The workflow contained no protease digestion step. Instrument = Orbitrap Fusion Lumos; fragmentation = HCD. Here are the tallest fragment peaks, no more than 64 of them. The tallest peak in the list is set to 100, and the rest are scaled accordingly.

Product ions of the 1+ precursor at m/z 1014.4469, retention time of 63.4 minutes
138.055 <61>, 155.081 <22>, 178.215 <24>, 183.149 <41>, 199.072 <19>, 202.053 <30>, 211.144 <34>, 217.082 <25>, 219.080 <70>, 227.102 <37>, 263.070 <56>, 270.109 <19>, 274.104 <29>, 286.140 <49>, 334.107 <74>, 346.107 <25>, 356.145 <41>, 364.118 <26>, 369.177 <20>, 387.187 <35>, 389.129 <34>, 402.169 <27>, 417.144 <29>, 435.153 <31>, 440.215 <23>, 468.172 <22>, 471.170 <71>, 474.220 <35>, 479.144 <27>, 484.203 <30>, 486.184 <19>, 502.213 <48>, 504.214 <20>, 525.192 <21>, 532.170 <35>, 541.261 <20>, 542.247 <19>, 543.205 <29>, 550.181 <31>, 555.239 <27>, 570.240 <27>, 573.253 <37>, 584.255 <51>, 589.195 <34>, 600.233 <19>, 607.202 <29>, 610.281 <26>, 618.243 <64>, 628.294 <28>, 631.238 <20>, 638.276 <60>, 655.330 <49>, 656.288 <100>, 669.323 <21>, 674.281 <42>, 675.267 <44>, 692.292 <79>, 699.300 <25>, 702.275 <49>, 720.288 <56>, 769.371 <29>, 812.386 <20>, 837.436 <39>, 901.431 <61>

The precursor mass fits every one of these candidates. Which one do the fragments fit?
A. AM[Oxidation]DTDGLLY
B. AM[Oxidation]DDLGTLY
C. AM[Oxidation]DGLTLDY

Pick A, AM[Oxidation]DTDGLLY.

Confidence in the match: 99%
Identified fragments: {"155.08": "b2-64", "219.08": "b2", "270.11": "b3-64", "334.11": "b3", "417.14": "b4-18", "435.15": "b4", "486.18": "b5-64", "532.17": "b5-18", "543.21": "b6-64", "550.18": "b5", "589.20": "b6-18", "607.20": "b6", "656.29": "b7-64", "692.29": "a7", "702.28": "b7-18", "720.29": "b7", "769.37": "b8-64"}